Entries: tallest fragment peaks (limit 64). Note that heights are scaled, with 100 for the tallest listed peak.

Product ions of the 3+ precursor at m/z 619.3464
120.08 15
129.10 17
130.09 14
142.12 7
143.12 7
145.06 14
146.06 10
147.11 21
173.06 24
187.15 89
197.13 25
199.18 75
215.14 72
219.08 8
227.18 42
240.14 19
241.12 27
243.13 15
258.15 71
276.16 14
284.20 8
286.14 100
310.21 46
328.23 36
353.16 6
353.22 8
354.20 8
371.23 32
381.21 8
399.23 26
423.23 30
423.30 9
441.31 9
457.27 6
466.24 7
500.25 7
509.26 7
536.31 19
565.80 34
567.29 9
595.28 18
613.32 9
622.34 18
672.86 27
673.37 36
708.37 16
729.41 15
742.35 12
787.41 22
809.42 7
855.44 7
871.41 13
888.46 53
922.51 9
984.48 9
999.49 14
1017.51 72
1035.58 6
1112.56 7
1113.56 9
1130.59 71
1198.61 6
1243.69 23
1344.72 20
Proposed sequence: N[+0.9840]GLLITLLETNHLFEK
How sure: 95%
Could also be: n/a
Modifications: deamidation on N1; Chemical formula: C85H138N20O26; Mass error: +4.4 ppm; Matched intensity: 85%; Bond coverage: 14 of 15; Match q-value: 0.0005; Neutral mass: 1855.017 Da
Peak labels:
immonium F	120.08
y1-H2O	129.10
y1-NH3	130.09
a2	145.06
y1	147.11
b2	173.06
internal IT-CO	187.15
internal IT-H2O	197.13
internal LL-CO	199.18
internal IT	215.14
internal LL	227.18
internal LE	243.13
a3	258.15
y2	276.16
internal GLL	284.20
b3	286.14
internal LIT-H2O	310.21
internal LIT	328.23
internal TNH	353.16
a4	371.23
b4-H2O	381.21
b4	399.23
y3	423.23
internal LLIT	441.31
internal TLLE	457.27
internal TNHL	466.24
y8-H2O++	500.25
y8++	509.26
y4	536.31
y9++	565.80
y10++	622.34
y11++	672.86
y5	673.37
y12++	729.41
y6	787.41
y7	888.46
y8-H2O	999.49
y8	1017.51
y9-NH3	1113.56
y9	1130.59
y10	1243.69
y11	1344.72

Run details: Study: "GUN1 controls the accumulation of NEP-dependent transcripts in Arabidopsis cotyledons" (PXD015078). The origin of the sample is Arabidopsis thaliana. Conditions of this sample: strain: Col-0; genotype: wild type; material: seedlings (cotyledons); treatment: none (no lincomycin); time: 6 days after sowing; extract: soluble protein fraction. The protein sample was treated with trypsin for digestion. Data were collected on Q Exactive.